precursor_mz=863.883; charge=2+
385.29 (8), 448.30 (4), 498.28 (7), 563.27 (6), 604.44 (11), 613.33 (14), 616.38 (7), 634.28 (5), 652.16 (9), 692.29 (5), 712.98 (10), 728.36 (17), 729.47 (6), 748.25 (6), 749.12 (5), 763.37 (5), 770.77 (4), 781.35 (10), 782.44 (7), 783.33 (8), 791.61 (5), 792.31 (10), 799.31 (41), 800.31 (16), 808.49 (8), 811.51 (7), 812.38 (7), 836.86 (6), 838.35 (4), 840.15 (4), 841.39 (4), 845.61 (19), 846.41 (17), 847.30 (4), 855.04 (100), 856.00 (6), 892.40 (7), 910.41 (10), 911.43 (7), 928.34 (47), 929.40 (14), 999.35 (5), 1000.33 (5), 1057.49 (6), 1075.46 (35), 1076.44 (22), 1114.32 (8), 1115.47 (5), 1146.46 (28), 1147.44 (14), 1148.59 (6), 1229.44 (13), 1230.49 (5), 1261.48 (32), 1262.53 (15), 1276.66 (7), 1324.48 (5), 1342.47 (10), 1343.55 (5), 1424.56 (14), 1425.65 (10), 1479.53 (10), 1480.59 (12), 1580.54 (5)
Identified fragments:
ion	m/z
y(3)	385.29
y(4)	498.28
b(6)-H2O	563.27
y(5)	613.33
b(7)-H2O	634.28
b(7)	652.16
y(12)++	712.98
y(6)	728.36
y(6) M+1	729.47
y(13)++	748.25
y(7)-H2O	781.35
y(14)++	792.31
y(7) or b(8)	799.31
precursor-H2O++	855.04
y(8)-H2O or b(9)-H2O	910.41
y(8)	928.34
y(8) M+1	929.40
b(10)	999.35
y(9)-H2O	1057.49
y(9)	1075.46
y(9) M+1	1076.44
b(11)	1114.32
b(11) M+1	1115.47
y(10)	1146.46
y(10) M+1	1147.44
b(12)	1229.44
b(12) M+1	1230.49
y(11)	1261.48
y(11) M+1	1262.53
b(13)-H2O	1324.48
b(13)	1342.47
b(13) M+1	1343.55
y(12)	1424.56
y(12) M+1	1425.65
b(14)	1479.53
b(15)	1580.54
Peptide: GSSAYDAFEADDIHTK
Match confidence: firm, 99%
Also possible: nothing close
Chemical formula: C74H107N19O29; Monoisotopic mass: 1725.7482 Da; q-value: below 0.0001

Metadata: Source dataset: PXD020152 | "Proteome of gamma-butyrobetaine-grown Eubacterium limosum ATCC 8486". Sample organism: Eubacterium limosum. Experimental condition: strain: ATCC 8486; genome: CP019962.1; material: cells; treatment: gamma-butyrobetaine as growth substrate; dose: 50 mM; medium: defined anaerobic low salt medium. Peptides were produced with trypsin as the protease. For these measurements the instrument was Orbitrap Fusion. Low-resolution MS/MS; allow 0.5 m/z on fragment masses.